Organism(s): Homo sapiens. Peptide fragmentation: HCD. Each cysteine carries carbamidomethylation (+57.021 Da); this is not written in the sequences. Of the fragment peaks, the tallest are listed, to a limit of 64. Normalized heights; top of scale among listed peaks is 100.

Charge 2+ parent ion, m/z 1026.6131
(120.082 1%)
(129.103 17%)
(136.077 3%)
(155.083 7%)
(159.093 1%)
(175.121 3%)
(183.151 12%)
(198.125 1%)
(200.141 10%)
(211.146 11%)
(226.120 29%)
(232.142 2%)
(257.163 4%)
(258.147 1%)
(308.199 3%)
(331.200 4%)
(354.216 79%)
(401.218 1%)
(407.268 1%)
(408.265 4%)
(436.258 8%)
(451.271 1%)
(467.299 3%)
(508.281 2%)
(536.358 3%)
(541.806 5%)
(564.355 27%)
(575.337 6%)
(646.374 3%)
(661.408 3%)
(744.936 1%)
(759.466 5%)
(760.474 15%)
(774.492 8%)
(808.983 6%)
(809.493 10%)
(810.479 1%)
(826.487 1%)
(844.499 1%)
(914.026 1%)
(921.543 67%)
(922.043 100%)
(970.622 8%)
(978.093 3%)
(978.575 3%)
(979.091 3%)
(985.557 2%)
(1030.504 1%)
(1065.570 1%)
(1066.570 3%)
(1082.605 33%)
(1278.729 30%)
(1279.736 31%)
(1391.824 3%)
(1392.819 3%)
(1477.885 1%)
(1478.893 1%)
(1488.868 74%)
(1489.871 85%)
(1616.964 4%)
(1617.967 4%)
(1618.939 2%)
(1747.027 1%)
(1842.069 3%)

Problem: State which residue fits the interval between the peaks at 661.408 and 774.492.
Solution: The separation is 113.084, consistent with leucine or isoleucine (L/I) at residue mass 113.084.

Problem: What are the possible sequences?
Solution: PIPGAKPLPVPPELAPFVGR
Match confidence: 0.99

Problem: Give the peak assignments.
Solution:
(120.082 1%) [F immonium]
(129.103 17%) [?]
(136.077 3%) [?]
(155.083 7%) [PG internal]
(159.093 1%) [?]
(175.121 3%) [y1]
(183.151 12%) [a2]
(198.125 1%) [?]
(200.141 10%) [AK internal]
(211.146 11%) [b2]
(226.120 29%) [PGA internal]
(232.142 2%) [y2]
(257.163 4%) [GAK internal]
(258.147 1%) [?]
(308.199 3%) [b3]
(331.200 4%) [?]
(354.216 79%) [PGAK internal]
(401.218 1%) [?]
(407.268 1%) [PLPV internal]
(408.265 4%) [a5]
(436.258 8%) [b5]
(451.271 1%) [PGAKP internal]
(467.299 3%) [?]
(508.281 2%) [PPELA internal]
(536.358 3%) [a6]
(541.806 5%) [y10 2+]
(564.355 27%) [b6]
(575.337 6%) [y5]
(646.374 3%) [y6]
(661.408 3%) [b7]
(744.936 1%) [y14 2+]
(759.466 5%) [y7]
(760.474 15%) [?]
(774.492 8%) [b8]
(808.983 6%) [y15 2+]
(809.493 10%) [?]
(810.479 1%) [?]
(826.487 1%) [?]
(844.499 1%) [y16 2+]
(914.026 1%) [?]
(921.543 67%) [y18 2+]
(922.043 100%) [y18 2+ isotope]
(970.622 8%) [b10]
(978.093 3%) [y19 2+]
(978.575 3%) [?]
(979.091 3%) [?]
(985.557 2%) [y9]
(1030.504 1%) [?]
(1065.570 1%) [y10-NH3]
(1066.570 3%) [?]
(1082.605 33%) [y10]
(1278.729 30%) [y12]
(1279.736 31%) [y12 isotope]
(1391.824 3%) [y13]
(1392.819 3%) [y13 isotope]
(1477.885 1%) [b15]
(1478.893 1%) [b15 isotope]
(1488.868 74%) [y14]
(1489.871 85%) [y14 isotope]
(1616.964 4%) [y15]
(1617.967 4%) [y15 isotope]
(1618.939 2%) [?]
(1747.027 1%) [?]
(1842.069 3%) [y18]

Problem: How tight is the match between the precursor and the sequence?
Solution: The expected m/z is 1026.6039, making the error +9.0 ppm.

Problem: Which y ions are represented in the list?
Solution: y1, y2, y5, y6, y7, y9, y10, y12, y13, y14, y15, y16, y18 and y19.